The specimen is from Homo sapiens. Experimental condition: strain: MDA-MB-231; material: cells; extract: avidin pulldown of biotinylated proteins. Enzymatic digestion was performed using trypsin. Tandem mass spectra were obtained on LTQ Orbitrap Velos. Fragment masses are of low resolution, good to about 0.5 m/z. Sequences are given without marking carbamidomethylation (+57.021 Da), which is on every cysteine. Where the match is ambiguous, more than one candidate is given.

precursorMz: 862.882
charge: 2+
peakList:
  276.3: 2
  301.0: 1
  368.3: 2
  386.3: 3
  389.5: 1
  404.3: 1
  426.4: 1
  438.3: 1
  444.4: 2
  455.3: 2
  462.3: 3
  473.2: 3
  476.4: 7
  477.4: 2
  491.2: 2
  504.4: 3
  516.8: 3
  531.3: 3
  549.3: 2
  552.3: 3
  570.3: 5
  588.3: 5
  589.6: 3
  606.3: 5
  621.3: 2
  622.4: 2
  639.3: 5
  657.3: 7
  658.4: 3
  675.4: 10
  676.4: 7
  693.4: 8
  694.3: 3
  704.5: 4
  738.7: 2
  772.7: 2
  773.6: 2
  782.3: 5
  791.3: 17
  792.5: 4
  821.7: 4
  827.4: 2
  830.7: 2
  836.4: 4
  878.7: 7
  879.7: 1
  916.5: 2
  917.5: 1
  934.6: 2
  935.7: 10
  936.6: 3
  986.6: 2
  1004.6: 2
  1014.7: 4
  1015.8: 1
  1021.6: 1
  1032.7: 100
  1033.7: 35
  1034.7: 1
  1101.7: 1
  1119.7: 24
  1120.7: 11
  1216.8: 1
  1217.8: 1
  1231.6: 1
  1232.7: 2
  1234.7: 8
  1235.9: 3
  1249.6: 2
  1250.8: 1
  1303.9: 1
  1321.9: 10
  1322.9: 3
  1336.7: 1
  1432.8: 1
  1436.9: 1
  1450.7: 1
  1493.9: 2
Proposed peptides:
- GSSGDSDSPGSSS[Formyl]LSLTR	0.70
- GSSGDSDSPGSS[Formyl]SLSLTR	0.15
Same sequence; the site is what is uncertain.
Protein match: SH3 and PX domain-containing protein 2A (SH3PXD2A, Q5TCZ1) | Species: Homo sapiens
What each peak is under the best match:
  276.3 y2
  386.3 b5-H2O
  473.2 b6-H2O
  476.4 y4
  477.4 y4 M+1
  491.2 b6
  516.8 y10^2
  588.3 b7-H2O
  589.6 y5
  606.3 b7
  675.4 b8-H2O
  693.4 b8
  694.3 b8 M+1
  704.5 y6
  773.6 y7-H2O
  791.3 y7 or y16^2
  878.7 y8
  879.7 y8 M+1
  916.5 b11-H2O
  934.6 b11
  935.7 y9
  936.6 y9 M+1
  1014.7 y10-H2O
  1015.8 y10-H2O M+1
  1032.7 y10
  1033.7 y10 M+1
  1119.7 y11
  1120.7 y11 M+1
  1234.7 y12
  1235.9 y12 M+1
  1249.6 b14
  1321.9 y13
  1322.9 y13 M+1
  1493.9 y15